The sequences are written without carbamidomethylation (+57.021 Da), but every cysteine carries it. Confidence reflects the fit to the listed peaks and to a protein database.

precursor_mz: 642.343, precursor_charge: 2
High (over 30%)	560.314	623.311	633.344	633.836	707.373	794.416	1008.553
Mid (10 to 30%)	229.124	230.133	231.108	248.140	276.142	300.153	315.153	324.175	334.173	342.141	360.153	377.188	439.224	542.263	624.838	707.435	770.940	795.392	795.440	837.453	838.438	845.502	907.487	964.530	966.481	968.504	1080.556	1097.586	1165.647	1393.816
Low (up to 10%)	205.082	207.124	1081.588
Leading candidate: QFTLSFTGNIR (confidence 99%)
Modifications: none | Formula: C58H90N16O17 | Source protein: Complement factor H (cfh, Q2L4Q6) | Protein positions: 730-740 | Order not fixed by the main ion series: Q1-F2, T7-R11
Assigned peaks: {"a(2)": 248.140, "b(3)-NH3": 360.153, "b(3)": 377.188, "y(5)": 560.314, "precursor-H2O++": 633.344, "precursor-NH3++": 633.836, "y(6)": 707.373, "y(7)": 794.416, "y(8)": 907.487, "y(9)": 1008.553}

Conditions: The biological material was derived from Oncorhynchus mykiss. Sample details: material: posterior intestinal mucosa; treatment: mock exposure (sterile tryptic soya broth); time: 3 days post exposure; extract: FASP tryptic digest. Peptides were produced with trypsin as the protease. Instrument used: TripleTOF 5600.